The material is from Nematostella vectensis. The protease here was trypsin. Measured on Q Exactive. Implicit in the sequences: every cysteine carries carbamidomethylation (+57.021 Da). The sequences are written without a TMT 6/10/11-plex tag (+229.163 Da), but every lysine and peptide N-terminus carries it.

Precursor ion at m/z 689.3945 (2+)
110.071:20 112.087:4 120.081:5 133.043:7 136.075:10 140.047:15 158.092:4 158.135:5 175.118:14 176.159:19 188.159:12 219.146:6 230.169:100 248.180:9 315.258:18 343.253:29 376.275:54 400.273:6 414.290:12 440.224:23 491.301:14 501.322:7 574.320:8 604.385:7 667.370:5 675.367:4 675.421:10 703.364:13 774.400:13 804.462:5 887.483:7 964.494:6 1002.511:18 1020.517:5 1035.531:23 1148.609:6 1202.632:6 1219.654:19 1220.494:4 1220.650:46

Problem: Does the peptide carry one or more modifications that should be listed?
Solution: No modification to report.

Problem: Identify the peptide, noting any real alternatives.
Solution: IACEAIDK (high, 99%)

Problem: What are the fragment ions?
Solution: Imm-C(cam) (133.043) | tag ion (230.169) | a1 (315.258) | b1 (343.253) | y1 (376.275) | b2 (414.290) | y2 (491.301) | b3 (574.320) | y3 (604.385) | a4 (675.367) | y4 (675.421) | b4 (703.364) | b5 (774.400) | y5 (804.462) | b6 (887.483) | y6 (964.494) | b7 (1002.511) | y7 (1035.531)

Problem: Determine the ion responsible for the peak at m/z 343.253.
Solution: It is b1 at m/z 343.253: the first residue (I), charge 1+.